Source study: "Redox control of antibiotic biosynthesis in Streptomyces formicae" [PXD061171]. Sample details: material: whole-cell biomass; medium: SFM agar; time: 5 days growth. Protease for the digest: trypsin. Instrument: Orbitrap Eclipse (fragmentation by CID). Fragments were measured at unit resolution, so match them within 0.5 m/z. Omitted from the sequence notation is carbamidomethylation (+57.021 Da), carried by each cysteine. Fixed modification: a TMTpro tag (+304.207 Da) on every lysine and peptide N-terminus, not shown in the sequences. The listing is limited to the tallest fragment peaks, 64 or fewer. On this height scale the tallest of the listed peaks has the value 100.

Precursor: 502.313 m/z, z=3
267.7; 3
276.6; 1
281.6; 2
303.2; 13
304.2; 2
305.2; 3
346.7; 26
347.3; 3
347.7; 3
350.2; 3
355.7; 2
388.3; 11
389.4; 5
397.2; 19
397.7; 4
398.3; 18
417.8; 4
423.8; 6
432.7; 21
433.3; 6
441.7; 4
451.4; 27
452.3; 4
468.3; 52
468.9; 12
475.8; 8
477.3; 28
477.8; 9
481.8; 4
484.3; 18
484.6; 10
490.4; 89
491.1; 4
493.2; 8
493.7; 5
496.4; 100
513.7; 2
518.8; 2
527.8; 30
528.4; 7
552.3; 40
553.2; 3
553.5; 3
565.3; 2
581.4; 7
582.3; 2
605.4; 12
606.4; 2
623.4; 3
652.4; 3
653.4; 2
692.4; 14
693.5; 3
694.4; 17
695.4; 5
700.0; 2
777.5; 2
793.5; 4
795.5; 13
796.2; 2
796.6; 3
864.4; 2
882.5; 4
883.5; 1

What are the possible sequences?
YILTSATK
ID confidence: 0.99
Other contenders: none close

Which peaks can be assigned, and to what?
346.7 [y4-H2O++], 355.7 [y4++], 397.2 [y5-H2O++], 432.7 [b5-H2O++], 441.7 [b5++], 451.4 [y1], 452.3 [y1 M+1], 468.3 [b1], 477.3 [b6++], 496.4 [precursor-H2O+++], 527.8 [b7++], 552.3 [y2], 553.2 [y2 M+1], 581.4 [b2], 582.3 [b2 M+1], 605.4 [y3-H2O], 623.4 [y3], 692.4 [y4-H2O], 693.5 [y4-H2O M+1], 694.4 [b3], 695.4 [b3 M+1], 793.5 [y5-H2O], 795.5 [b4], 882.5 [b5], 883.5 [b5 M+1]